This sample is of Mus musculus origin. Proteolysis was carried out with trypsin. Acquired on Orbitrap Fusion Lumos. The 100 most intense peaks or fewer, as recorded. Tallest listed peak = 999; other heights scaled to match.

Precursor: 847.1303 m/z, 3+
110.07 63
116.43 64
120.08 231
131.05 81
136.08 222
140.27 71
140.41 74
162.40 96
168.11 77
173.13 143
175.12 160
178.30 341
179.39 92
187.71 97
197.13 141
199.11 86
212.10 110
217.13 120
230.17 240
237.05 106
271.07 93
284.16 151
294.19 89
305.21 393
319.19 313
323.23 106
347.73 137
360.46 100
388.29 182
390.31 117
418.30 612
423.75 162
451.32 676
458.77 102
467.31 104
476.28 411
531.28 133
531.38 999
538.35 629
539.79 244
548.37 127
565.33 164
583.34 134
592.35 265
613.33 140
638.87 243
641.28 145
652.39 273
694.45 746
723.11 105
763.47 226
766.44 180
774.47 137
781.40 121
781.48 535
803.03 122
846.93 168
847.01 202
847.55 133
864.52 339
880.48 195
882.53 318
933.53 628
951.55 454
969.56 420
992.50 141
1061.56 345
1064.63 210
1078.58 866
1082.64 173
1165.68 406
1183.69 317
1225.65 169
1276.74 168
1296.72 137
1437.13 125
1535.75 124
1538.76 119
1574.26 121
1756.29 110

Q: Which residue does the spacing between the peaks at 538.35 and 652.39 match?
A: Difference 114.04, in line with asparagine (N) (residue mass 114.04).

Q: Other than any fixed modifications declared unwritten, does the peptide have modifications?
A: Yes, it is modified: a TMTpro tag on the N-terminus and a TMTpro tag on K17.

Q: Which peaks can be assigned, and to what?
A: 120.08 imm. F | 136.08 imm. Y | 199.11 int(PT) | 305.21 intact tag | 390.31 a1 | 418.30 b1 | 451.32 y1 | 531.28 y7-NH3++ | 531.38 b2 | 538.35 y2 | 539.79 y7++ | 613.33 y8++ | 652.39 y3 | 694.45 b3 | 763.47 b4-H2O | 766.44 y4 | 781.48 b4 | 864.52 b5-H2O | 880.48 y5 | 882.53 b5 | 951.55 b6-H2O | 969.56 b6 | 1064.63 b7-H2O | 1078.58 y7 | 1082.64 b7 | 1165.68 b8-H2O | 1183.69 b8 | 1225.65 y8 | 1296.72 b9-H2O

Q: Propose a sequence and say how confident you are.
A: [TMTpro]-LIYSTSLTMFPTNNNSK[TMTpro]
Confidence: 99%

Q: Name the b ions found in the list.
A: b1, b2, b3, b4, b5, b6, b7 and b8.

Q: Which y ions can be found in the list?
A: y1, y2, y3, y4, y5, y7 and y8.

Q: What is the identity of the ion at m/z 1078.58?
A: The ion y7 gives the peak at m/z 1078.58; it corresponds to the last 7 residues (PTNNNSK), charge 1+.

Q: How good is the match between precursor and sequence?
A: Calculated m/z 847.1289 implies an error of +1.6 ppm.